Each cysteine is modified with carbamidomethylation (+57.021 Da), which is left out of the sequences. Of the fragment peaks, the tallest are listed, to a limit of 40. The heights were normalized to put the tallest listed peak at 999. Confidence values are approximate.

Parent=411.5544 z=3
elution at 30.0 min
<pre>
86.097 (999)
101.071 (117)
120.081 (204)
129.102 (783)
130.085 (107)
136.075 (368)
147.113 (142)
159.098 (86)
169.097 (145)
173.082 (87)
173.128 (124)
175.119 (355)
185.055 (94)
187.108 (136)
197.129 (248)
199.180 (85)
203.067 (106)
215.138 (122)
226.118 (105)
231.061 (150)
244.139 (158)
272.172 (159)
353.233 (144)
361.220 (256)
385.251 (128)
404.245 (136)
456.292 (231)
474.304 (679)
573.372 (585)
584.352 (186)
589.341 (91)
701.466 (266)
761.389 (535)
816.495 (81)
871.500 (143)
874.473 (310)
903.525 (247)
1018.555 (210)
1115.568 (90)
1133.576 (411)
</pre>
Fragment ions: Imm-L/I (86.097), y1 (175.119), internal DS-H2O (185.055), a2 (187.108), internal DS (203.067), internal DD (231.061), y3 (361.220), y4-H2O (456.292), y4 (474.304), y5 (573.372), y6 (701.466), y7 (816.495), y8 (903.525), y9 (1018.555), y10-H2O (1115.568), y10 (1133.576)
Best match: VDDSDKVLSVR
P(correct): 99%
Formula: C51H89N15O20
Precursor error: +0.4 ppm
Cleavages seen: 9 of 10
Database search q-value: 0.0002
Protein match: Beta-fructofuranosidase (LOC112283601, A0A2K1KFF0)
Residues: 533-543
Order not fixed by the main ion series: S9-V10

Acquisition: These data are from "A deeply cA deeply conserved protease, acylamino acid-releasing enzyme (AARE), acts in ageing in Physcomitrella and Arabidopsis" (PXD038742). Experimental condition: organism: Physcomitrella patens. The proteins had been digested by trypsin. MS instrument: Q Exactive.